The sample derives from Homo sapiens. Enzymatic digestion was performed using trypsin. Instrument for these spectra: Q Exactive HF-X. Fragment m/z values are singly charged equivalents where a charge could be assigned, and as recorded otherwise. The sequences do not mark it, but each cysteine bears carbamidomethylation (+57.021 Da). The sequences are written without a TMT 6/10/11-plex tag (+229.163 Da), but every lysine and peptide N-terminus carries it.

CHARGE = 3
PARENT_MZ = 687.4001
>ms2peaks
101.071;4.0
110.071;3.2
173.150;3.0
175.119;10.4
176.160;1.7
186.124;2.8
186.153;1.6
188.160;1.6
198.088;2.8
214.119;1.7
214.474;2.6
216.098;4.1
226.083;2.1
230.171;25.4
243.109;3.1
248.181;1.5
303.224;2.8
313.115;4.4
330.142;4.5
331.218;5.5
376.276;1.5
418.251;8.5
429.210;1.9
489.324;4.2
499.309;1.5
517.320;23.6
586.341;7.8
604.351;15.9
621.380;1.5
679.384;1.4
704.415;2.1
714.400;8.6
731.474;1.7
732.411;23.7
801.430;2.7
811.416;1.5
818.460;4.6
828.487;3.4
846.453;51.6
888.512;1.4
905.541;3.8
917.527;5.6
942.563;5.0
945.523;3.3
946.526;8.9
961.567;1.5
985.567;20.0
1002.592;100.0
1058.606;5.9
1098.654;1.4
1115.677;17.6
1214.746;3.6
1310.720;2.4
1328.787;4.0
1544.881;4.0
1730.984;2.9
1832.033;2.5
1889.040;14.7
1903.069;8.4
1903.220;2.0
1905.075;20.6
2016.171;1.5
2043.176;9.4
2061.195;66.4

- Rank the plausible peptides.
  TSVSQNVIPSSAQKR (near certain)

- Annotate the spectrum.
  101.071	imm. Q
175.119	y1
186.124	int. NV-28
198.088	int. SQ-18
214.119	int. NV
216.098	int. SQ
230.171	cleaved tag
243.109	int. QN
303.224	a1
330.142	int. SQN
331.218	b1
418.251	b2
429.210	int. VSQN
489.324	a3
499.309	b3-18
517.320	b3
586.341	b4-18
604.351	b4
704.415	a5
714.400	b5-18
731.474	y4
732.411	b5
818.460	a6
846.453	b6
888.512	y6-17
905.541	y6
917.527	a7
945.523	b7
985.567	y7-17
1002.592	y7
1058.606	b8
1098.654	y8-17
1115.677	y8
1214.746	y9
1328.787	y10

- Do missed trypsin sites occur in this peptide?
  1, namely after K14.

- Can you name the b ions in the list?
  b1, b2, b3, b4, b5, b6, b7 and b8.

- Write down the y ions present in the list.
  y1, y4, y6, y7, y8, y9 and y10.

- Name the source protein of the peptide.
  Centromere protein C (CENPC, Q03188), residues 167 to 181.